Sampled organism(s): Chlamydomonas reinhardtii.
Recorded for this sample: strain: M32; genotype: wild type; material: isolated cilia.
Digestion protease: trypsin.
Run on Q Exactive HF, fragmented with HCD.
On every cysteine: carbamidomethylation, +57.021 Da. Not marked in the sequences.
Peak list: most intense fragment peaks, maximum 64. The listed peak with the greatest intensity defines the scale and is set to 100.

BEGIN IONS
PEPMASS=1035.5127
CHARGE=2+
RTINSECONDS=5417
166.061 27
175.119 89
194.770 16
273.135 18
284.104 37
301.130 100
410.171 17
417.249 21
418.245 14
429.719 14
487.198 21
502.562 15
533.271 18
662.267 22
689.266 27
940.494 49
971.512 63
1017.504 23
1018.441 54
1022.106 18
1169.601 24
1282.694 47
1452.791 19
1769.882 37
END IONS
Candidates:
- YHGEMAVLQTPGAGNQLQR [90%]
Mods: none | Formula: C88H140N28O28S | Explained intensity: 55% | Taxon: Chlamydomonas reinhardtii | Neutral mass: 2069.011 Da
Peak annotations: [(175.119, "y_1"), (273.135, "a_2"), (301.130, "b_2"), (487.198, "b_4"), (689.266, "b_6"), (940.494, "y_9"), (1169.601, "y_11"), (1282.694, "y_12"), (1452.791, "y_14"), (1769.882, "y_17")]